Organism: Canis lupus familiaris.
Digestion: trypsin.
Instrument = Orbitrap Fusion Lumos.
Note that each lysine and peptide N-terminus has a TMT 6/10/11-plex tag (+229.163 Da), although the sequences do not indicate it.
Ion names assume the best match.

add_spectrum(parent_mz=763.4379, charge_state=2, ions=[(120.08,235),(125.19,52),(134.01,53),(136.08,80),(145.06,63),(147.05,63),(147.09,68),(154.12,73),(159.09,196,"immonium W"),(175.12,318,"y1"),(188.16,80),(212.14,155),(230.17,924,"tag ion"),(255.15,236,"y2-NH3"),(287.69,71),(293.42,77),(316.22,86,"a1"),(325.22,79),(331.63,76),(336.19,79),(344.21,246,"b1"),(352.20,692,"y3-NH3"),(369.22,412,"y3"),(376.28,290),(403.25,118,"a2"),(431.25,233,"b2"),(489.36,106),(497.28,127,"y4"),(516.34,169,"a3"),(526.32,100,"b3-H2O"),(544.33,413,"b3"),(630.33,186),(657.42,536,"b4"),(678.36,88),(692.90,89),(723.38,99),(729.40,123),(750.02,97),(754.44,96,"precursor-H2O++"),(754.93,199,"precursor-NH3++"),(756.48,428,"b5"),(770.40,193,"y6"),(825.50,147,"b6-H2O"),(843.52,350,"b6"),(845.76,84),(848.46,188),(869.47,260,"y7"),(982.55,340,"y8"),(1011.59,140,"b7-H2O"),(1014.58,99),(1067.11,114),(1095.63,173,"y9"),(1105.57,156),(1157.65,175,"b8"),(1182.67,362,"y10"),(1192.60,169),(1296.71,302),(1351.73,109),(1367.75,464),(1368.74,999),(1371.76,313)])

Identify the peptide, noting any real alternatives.
1. NSLLVSWQPPR, firm

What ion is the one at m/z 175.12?
Identity of m/z 175.12: y1 - the last residue (R), charge 1+.

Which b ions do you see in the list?
b1, b2, b3, b4, b5, b6 and b8.